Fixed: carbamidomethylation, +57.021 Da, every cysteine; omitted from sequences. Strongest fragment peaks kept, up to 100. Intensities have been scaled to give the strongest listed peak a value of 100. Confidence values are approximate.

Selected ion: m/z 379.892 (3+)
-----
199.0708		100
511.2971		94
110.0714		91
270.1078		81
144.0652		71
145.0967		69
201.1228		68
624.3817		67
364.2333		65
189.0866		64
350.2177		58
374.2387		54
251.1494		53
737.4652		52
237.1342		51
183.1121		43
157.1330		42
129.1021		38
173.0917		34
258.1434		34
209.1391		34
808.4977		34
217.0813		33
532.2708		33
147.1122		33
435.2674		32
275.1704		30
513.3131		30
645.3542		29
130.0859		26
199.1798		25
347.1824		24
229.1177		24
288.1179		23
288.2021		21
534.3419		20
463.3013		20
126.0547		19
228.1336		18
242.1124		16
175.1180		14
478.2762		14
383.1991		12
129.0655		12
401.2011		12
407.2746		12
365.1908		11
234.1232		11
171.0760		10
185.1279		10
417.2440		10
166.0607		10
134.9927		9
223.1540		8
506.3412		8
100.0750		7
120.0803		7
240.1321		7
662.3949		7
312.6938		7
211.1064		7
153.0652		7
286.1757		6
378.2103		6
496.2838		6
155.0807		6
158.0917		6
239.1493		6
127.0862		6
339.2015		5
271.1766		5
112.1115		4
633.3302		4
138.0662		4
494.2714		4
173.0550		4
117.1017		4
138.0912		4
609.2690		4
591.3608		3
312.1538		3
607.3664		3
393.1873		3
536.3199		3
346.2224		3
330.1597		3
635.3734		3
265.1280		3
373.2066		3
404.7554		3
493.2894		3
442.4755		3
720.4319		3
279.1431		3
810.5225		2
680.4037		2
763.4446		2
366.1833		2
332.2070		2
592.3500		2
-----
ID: LDTAIIHVQK (99%)
Mods: none
Theoretical neutral mass: 1136.6554 Da
Bond coverage: 8 of 9
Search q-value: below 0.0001
Observed mass: 1136.654 Da
Peaks accounted for: 110.0714 (immonium H), 129.1021 (y1-18), 130.0859 (y1-17), 138.0912 (y2^2+), 147.1122 (y1), 201.1228 (a2), 211.1064 (b2-18), 229.1177 (b2), 258.1434 (y2-17), 270.1078 (int. DTA-18), 275.1704 (y2), 286.1757 (int. TAI), 288.1179 (int. DTA), 312.1538 (b3-18), 312.6938 (y5^2+), 350.2177 (int. IHV), 364.2333 (int. IIH), 365.1908 (int. HVQ), 373.2066 (a4), 374.2387 (y3), 401.2011 (b4), 404.7554 (y7^2+), 435.2674 (int. AIIH), 463.3013 (int. IIHV), 478.2762 (int. IHVQ), 493.2894 (y4-18), 494.2714 (y4-17), 496.2838 (b9^2+), 511.2971 (y4), 624.3817 (y5), 720.4319 (y6-17), 737.4652 (y6), 808.4977 (y7)

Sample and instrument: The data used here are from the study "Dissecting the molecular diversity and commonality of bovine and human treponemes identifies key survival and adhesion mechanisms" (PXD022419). Sample conditions: material: cell pellet. Cleaved with trypsin. Note that the instrument was Q Exactive.